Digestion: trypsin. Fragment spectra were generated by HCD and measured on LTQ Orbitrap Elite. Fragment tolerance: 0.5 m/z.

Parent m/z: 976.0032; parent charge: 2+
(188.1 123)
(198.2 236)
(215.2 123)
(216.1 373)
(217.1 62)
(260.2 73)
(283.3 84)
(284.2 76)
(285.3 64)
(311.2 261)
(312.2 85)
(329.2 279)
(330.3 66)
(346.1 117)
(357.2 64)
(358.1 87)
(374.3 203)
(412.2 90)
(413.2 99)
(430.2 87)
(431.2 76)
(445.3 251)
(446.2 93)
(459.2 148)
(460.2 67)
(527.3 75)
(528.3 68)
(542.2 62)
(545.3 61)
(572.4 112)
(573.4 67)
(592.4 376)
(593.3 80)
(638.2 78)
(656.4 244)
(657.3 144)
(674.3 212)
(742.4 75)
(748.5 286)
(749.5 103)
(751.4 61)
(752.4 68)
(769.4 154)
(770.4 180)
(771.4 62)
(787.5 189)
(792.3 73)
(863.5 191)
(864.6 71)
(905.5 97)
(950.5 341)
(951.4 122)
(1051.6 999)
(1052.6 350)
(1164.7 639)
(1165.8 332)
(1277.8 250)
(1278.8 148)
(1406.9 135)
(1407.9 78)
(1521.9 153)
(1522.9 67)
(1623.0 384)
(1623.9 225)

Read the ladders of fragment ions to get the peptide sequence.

The precursor ion (m/z 976.0032, charge 2+) has a neutral mass of 1949.992 Da.

Series: y; read from: C-terminus; start: water plus a proton (19.018):
y2 260.2: +241.2 = a mass that would fit K/Q + L/I
y3 374.3: +114.1 = N
y4 445.3: +71.0 = A
y5 592.4: +147.1 = F
y 748.5: +156.1 = a mass that would fit R, or G + V
y 863.5: +115.0 = D
y 950.5: +87.0 = S
y 1051.6: +101.1 = T
y 1164.7: +113.1 = L/I
y 1277.8: +113.1 = L/I
y 1406.9: +129.1 = E
y 1521.9: +115.0 = D
y 1623.0: +101.1 = T
Remainder from the last y ion to MH+: 328.0 = an unread stretch

b series | from N-terminus | start H+ (1.007):
b2 216.1: +215.1 = a mass that would fit K/Q + S, or N + T
b3 329.2: +113.1 = L/I
b4 430.2: +101.0 = T
b5 545.3: +115.1 = D
b6 674.3: +129.0 = E
b7 787.5: +113.2 = L/I

Putting the steps together: [215.1 Da]LTDELLTSD[156.1 Da]FAN[241.2 Da]. This is not a full sequence. Read L as L or I.

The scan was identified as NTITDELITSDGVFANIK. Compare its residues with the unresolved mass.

- NT: calculated 215.091, observed 215.1
- GV: calculated 156.090, observed 156.1
- IK: calculated 241.179, observed 241.2
Total: 1949.995 Da calculated, 1949.992 Da from the precursor.

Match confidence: high
Matched peaks: 188.1 is a2; 198.2 is b2-H2O; 216.1 is b2; 260.2 is y2; 311.2 is b3-H2O; 329.2 is b3; 357.2 is y3-NH3; 374.3 is y3; 412.2 is b4-H2O; 413.2 is b4-NH3; 430.2 is b4; 445.3 is y4; 446.2 is y4 iso1; 527.3 is b5-H2O; 545.3 is b5; 592.4 is y5; 593.3 is y5 iso1; 656.4 is b6-H2O; 674.3 is b6; 748.5 is y7; 749.5 is y7 iso1; 752.4 is y14-H2O^2+; 769.4 is b7-H2O; 770.4 is b7-NH3; 771.4 is b7-NH3 iso1; 787.5 is b7; 863.5 is y8; 864.6 is y8 iso1; 950.5 is y9; 951.4 is y9 iso1; 1051.6 is y10; 1052.6 is y10 iso1; 1164.7 is y11; 1165.8 is y11 iso1; 1277.8 is y12; 1278.8 is y12 iso1; 1406.9 is y13; 1407.9 is y13 iso1; 1521.9 is y14; 1522.9 is y14 iso1; 1623.0 is y15; 1623.9 is y15 iso1